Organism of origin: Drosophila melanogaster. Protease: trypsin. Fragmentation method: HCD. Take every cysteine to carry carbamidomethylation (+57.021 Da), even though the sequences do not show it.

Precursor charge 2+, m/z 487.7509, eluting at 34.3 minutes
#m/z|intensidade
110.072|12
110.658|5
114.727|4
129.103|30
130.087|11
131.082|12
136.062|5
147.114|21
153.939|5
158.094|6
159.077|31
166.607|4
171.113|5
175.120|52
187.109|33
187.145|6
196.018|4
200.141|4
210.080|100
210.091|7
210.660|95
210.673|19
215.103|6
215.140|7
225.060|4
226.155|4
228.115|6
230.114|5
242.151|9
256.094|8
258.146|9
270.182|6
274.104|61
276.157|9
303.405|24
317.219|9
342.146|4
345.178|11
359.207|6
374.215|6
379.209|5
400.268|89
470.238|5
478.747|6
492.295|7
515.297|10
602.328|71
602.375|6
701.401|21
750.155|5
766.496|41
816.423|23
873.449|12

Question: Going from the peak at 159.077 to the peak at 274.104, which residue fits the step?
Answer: Delta = 115.027; match: aspartate (D) (residue mass 115.027).

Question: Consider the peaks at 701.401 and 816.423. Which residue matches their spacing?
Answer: The difference is 115.022, which corresponds to aspartate (D), residue mass 115.027.

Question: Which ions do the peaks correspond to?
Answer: 175.12 y1, 400.27 y3, 515.30 y4, 602.33 y5, 701.40 y6, 816.42 y7, 873.45 y8, 159.08 b2, 274.10 b3, 158.09 y1-NH3, 256.09 b3-H2O, 131.08 a2, 478.75 precursor-H2O²⁺, 187.11 internal-VS, 215.10 internal-DV, 226.16 internal-PK

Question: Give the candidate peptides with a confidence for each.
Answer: TGDVSDPKR (99%)

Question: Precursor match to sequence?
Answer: theoretical_mz=487.7487; error=+4.5 ppm.

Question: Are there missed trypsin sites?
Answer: The enzyme failed to cut after K8, giving a count of 1.

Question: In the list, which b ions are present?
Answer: b2 and b3.

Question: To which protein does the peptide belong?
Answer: Pyruvate carboxylase (Pcb, Q0E9E2), residues 726 to 734 (shared; other genes: 1).